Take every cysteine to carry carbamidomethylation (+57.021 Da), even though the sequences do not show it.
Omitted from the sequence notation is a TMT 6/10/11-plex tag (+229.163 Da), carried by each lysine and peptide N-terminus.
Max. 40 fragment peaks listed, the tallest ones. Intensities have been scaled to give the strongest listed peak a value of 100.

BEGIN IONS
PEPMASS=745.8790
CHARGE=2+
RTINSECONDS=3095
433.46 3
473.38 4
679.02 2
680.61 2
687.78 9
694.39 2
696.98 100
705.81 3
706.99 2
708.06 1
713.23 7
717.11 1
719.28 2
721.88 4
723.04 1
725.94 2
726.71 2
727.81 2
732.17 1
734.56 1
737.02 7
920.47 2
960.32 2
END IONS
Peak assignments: 696.98: parent-H3PO4^2; 737.02: parent-H2O^2; 433.46: y2; 960.32: b8-H3PO4
Proposed peptide: STESS[Phospho]IGSGK
Probability: 0.15
Not ruled out: STES[Phospho]SIGSGK - 0.15; STESSIGS[Phospho]GK - 0.15; S[Phospho]TESSIGSGK - 0.10
Neutral mass: 1489.743 Da

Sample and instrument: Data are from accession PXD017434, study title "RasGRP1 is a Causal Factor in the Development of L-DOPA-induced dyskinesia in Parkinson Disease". The biological source of the sample is Mus musculus. Sample details: material: striatum; treatment: L-DOPA; extract: phosphopeptide enrichment (Fe-NTA). Proteolytic enzyme: trypsin. Measured on Orbitrap Fusion (CID). The fragment scans are low resolution (about ±0.5 m/z).